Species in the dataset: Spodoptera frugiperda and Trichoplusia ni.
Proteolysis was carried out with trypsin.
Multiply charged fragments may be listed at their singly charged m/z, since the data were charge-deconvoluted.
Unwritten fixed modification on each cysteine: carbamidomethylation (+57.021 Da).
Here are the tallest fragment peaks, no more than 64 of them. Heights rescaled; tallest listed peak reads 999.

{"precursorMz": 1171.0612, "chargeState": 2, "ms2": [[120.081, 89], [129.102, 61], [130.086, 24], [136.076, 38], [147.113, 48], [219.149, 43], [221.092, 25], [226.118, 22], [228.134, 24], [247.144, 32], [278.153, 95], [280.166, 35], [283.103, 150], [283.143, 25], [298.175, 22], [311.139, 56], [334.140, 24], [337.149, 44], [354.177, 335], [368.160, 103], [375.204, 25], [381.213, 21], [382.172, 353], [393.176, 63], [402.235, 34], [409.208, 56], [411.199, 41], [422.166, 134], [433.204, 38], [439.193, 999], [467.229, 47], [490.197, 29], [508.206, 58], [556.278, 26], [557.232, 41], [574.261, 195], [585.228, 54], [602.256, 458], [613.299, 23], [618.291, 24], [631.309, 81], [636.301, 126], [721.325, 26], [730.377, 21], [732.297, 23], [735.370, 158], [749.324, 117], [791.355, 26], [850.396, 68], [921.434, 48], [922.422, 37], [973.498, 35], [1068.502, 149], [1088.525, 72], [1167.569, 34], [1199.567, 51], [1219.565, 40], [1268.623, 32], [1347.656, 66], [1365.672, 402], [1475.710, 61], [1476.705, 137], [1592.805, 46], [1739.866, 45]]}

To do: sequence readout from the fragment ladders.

The precursor m/z of 1171.0612 at charge 2+ translates to a neutral mass of 2340.108 Da.

y ions: C-terminus first, starting mass water plus a proton (19.018):
y1 147.113: +128.095 = K
y2 278.153: +131.040 = M
y3 393.176: +115.023 = D
y4 508.206: +115.030 = D
y5 636.301: +128.095 = K
y6 735.370: +99.069 = V
y7 850.396: +115.026 = D
y8 921.434: +71.038 = A
y9 1068.502: +147.068 = F
y10 1167.569: +99.067 = V
y11 1268.623: +101.054 = T
y12 1365.672: +97.049 = P
y14 1592.805: +227.133 = a gap, perhaps A + R, or L/I + N, or Q + V
y15 1739.866: +147.061 = F
Last y -> MH+ (whole peptide): 601.25 = an unassigned stretch

b series, reading in from the N-terminus, initial value a proton (1.007):
b? 283.103: +282.096 = an unassigned stretch
b? 382.172: +99.069 = V
b? 439.193: +57.021 = G
b? 602.256: +163.063 = Y
b? 749.324: +147.068 = F

Reading, N- to C-terminus: [gap 282.096]VGYF[gap 227.133]PTVFADVKDDMK (unresolved stretches are given as masses).

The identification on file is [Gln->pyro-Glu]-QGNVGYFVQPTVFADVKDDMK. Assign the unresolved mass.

282.096: [Gln->pyro-Glu]-QGN, 282.096 by calculation
227.133: VQ, 227.127 by calculation
Whole peptide: calculated 2340.110 Da, measured 2340.108.

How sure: near certain, 99%
Ions assigned: immonium F 120.081, y1-H2O 129.102, y1-NH3 130.086, immonium Y 136.076, y1 147.113, int FV-CO 219.149, int GY 221.092, int QP 226.118, int VQ 228.134, int FV 247.144, y2 278.153, int PTV-H2O 280.166, b3 283.103, int YF-CO 283.143, int PTV 298.175, int YF 311.139, int FAD 334.140, a4 354.177, int GYF 368.160, int FVQ 375.204, b4 382.172, y3 393.176, a5 411.199, b5-NH3 422.166, int VFAD 433.204, b5 439.193, int VGYF 467.229, y4-H2O 490.197, y4 508.206, a6 574.261, b6-NH3 585.228, b6 602.256, y5-H2O 618.291, int PTVFAD 631.309, y5 636.301, a7 721.325, b7-NH3 732.297, y6 735.370, b7 749.324, y7 850.396, y8 921.434, y9 1068.502, y10 1167.569, y11 1268.623, y12-H2O 1347.656, y12 1365.672, y13-H2O 1475.710, y13-NH3 1476.705, y14 1592.805, y15 1739.866